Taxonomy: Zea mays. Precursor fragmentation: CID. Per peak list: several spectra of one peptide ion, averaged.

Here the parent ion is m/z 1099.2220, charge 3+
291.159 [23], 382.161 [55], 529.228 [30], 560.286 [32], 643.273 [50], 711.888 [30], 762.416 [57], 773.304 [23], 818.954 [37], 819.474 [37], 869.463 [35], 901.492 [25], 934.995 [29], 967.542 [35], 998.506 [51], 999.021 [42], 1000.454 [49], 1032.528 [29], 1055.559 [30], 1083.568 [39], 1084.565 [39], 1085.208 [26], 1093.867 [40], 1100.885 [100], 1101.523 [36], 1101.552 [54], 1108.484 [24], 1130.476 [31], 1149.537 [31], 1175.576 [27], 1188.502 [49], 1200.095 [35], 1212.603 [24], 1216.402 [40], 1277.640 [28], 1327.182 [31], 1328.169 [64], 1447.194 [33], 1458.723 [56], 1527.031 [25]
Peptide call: KANLQDLAILTGGEVITEELGMNLENFEPH
Probability: 90%
Mods: none
Chemical formula: C144H231N37O49S
Explained intensity: 35%
Bonds covered: 10 of 29
Protein's organism: Zea mays
Fragment annotation:
291.159 [23] <?>, 382.161 [55] <y3>, 529.228 [30] <y4>, 560.286 [32] <?>, 643.273 [50] <y5>, 711.888 [30] <?>, 762.416 [57] <b15^2>, 773.304 [23] <?>, 818.954 [37] <b16^2>, 819.474 [37] <?>, 869.463 [35] <b17^2>, 901.492 [25] <?>, 934.995 [29] <?>, 967.542 [35] <b9>, 998.506 [51] <b19^2>, 999.021 [42] <b19^2 iso1>, 1000.454 [49] <?>, 1032.528 [29] <?>, 1055.559 [30] <?>, 1083.568 [39] <b21^2>, 1084.565 [39] <?>, 1085.208 [26] <?>, 1093.867 [40] <?>, 1100.885 [100] <?>, 1101.523 [36] <?>, 1101.552 [54] <?>, 1108.484 [24] <y20^2>, 1130.476 [31] <y9>, 1149.537 [31] <?>, 1175.576 [27] <?>, 1188.502 [49] <?>, 1200.095 [35] <?>, 1212.603 [24] <y22-18^2>, 1216.402 [40] <?>, 1277.640 [28] <?>, 1327.182 [31] <b25^2>, 1328.169 [64] <?>, 1447.194 [33] <?>, 1458.723 [56] <?>, 1527.031 [25] <?>